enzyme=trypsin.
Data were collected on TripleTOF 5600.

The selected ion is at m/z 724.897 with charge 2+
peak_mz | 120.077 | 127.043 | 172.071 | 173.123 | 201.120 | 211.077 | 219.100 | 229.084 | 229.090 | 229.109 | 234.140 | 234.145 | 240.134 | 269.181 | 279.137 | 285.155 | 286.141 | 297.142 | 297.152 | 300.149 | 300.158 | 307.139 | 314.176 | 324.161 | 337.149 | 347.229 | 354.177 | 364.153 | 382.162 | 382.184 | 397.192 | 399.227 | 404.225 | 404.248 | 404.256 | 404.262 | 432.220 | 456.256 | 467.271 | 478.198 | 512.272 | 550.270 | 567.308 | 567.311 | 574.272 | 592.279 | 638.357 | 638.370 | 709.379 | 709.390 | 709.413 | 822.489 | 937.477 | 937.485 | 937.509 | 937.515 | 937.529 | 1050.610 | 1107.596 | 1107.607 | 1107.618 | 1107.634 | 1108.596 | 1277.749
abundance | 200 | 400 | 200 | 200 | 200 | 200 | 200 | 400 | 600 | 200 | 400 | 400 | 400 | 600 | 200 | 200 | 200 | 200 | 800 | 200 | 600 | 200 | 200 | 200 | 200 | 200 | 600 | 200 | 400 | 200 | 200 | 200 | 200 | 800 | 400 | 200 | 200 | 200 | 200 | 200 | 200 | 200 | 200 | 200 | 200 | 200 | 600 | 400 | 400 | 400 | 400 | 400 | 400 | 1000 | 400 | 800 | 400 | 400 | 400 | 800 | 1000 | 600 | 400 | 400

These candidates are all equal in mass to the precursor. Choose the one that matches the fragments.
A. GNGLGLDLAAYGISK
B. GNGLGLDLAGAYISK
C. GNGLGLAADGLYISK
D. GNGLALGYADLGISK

GNGLGLDLAAYGISK, choice A.

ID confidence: 0.99
Interpreted peaks:
172.071 → b2
229.090 → b3
234.145 → y2
285.155 → internal NGL
286.141 → internal GLD
324.161 → b4-H2O
347.229 → y3
399.227 → internal LGLD
404.248 → y4
567.311 → y5
638.357 → y6
709.390 → y7
937.509 → y9
1107.607 → y11